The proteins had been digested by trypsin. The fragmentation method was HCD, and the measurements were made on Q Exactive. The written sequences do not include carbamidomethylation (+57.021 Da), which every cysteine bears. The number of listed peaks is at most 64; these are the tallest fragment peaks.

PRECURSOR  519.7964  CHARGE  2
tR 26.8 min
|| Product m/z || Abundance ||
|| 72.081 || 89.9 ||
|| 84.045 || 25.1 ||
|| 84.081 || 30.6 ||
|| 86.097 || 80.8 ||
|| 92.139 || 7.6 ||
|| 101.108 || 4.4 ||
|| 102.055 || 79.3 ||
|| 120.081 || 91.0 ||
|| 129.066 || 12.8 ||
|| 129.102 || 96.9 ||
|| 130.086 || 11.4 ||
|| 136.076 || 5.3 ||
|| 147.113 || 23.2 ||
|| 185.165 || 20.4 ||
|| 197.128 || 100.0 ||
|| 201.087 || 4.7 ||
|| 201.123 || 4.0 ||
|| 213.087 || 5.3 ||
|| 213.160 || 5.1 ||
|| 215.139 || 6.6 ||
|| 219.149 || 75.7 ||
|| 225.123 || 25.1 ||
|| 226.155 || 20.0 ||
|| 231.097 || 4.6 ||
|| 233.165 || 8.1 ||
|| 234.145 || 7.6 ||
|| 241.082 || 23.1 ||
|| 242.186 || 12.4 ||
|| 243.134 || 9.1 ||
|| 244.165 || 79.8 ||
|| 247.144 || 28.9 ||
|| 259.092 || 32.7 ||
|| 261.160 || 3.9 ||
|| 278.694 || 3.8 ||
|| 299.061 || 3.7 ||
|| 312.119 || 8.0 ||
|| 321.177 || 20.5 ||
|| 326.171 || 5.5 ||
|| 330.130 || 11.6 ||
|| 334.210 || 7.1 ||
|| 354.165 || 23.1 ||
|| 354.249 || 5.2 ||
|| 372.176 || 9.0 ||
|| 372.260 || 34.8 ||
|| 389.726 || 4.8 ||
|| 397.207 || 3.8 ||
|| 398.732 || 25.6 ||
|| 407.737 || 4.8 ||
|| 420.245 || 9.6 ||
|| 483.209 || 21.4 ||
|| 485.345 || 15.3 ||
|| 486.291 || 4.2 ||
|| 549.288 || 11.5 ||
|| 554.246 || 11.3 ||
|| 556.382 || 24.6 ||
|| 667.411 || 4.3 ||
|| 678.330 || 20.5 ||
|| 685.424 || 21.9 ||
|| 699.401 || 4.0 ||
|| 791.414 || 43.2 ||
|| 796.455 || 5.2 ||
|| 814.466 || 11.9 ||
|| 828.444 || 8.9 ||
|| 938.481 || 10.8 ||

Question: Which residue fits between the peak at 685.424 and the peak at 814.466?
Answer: The separation is 129.042, consistent with glutamate (E) at residue mass 129.043.

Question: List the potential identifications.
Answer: [-17.0265]-QIEEALKPK
Confidence: almost certain, 99%

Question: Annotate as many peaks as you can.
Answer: a1 84.045 | imm. K-17 84.081 | imm. L/I 86.097 | imm. K 101.108 | imm. E 102.055 | y1-18 129.102 | y1-17 130.086 | y1 147.113 | a2 197.128 | b2 225.123 | y2-18 226.155 | y2 244.165 | y5^2 278.694 | int. EEA-18 312.119 | a3 326.171 | int. EEA 330.130 | y6-18^2 334.210 | b3 354.165 | y3-18 354.249 | int. IEE 372.176 | y3 372.260 | y7-18^2 398.732 | y7^2 407.737 | b4 483.209 | y4 485.345 | b5 554.246 | y5 556.382 | y6-18 667.411 | y6 685.424 | y7-18 796.455 | y7 814.466
Likely co-fragmented peptide: VFLEEVSSK/2 at m/z 519.28, with y2 234.145 | b2 247.144 | y3 321.177 | y4 420.245 | y5 549.288 | y6 678.330 | y7 791.414 | y8 938.481